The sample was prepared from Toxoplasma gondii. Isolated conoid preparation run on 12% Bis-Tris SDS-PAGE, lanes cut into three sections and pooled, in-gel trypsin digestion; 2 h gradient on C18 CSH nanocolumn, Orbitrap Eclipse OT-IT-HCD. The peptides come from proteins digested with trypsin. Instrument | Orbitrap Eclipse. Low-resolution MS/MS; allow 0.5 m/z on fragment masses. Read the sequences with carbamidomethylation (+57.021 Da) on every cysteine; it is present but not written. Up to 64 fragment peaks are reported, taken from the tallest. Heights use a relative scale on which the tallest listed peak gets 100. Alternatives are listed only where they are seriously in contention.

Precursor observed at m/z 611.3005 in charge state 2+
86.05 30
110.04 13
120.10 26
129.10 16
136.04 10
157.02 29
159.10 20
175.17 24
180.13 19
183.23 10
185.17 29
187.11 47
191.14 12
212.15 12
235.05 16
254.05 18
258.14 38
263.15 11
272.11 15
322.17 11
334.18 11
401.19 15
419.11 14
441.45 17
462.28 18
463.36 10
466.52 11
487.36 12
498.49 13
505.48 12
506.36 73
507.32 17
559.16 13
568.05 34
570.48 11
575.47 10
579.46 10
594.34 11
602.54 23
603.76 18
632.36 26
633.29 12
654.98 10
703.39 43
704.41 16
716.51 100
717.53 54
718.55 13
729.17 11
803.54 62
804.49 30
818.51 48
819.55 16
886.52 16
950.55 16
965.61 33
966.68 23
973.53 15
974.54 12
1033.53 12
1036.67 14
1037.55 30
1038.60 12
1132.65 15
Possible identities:
#1 SPSM(+15.99)SPLPSFR (prob. 0.99)
Molecular formula: C53H84N14O17S
Calculated mass: 1220.5860 Da
Precursor error: +0.4 ppm
Backbone bonds with an ion: 8 of 10
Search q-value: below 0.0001
Source protein: Uncharacterized protein (TGME49_223780, S8GEN9)
Residues: 1868-1878
Organism: Toxoplasma gondii
Observed mass: 1220.586 Da
Peak assignments: imm(L/I) = 86.05, imm(F) = 120.10, y1 = 175.17, b2 = 185.17, b3 = 272.11, y2 = 322.17, b4-H2O = 401.19, b4 = 419.11, y4 = 506.36, y4 13C = 507.32, y10++ = 568.05, precursor-H2O++ = 602.54, y6 = 716.51, y6 13C = 717.53, y7 = 803.54, y7 13C = 804.49, y8 = 950.55, y9 = 1037.55, y9 13C = 1038.60